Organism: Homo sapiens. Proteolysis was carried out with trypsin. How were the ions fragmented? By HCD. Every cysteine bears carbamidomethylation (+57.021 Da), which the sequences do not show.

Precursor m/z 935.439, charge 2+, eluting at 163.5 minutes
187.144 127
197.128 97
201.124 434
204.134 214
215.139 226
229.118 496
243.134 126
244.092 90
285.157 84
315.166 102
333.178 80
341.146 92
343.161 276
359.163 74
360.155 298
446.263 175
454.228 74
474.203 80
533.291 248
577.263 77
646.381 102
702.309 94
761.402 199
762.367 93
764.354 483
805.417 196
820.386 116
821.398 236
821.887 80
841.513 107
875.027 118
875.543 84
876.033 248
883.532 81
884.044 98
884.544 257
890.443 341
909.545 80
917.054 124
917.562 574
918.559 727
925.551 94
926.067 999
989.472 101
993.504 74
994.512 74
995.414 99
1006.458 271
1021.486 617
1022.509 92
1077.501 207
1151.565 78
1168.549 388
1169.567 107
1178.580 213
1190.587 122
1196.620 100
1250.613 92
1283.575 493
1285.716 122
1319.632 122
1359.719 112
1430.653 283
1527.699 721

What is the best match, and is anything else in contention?
- VENPFDFMEN(deam)ISLEGK (0.99)

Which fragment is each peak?
y13 = 1527.699; y9 = 1021.486; b2 = 229.118; y11 = 1283.575; y13²⁺ = 764.354; a2 = 201.124; y10 = 1168.549; y8 = 890.443; int(PFD) = 360.155; y12 = 1430.653; b3 = 343.161; y5 = 533.291; int(LE-CO) = 215.139; y2 = 204.134; y7 = 761.402; y4 = 446.263; int(LE) = 243.134; a3 = 315.166; y6 = 646.381; b6 = 702.309; int(ENP) = 341.146; int(EN) = 244.092; y3 = 333.178

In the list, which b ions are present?
b2, b3 and b6.

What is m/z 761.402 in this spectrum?
That peak, m/z 761.402, is y7: the last 7 residues (NISLEGK), charge 1+.

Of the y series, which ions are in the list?
y2, y3, y4, y5, y6, y7, y8, y9, y10, y11, y12 and y13.

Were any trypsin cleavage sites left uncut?
Zero missed sites.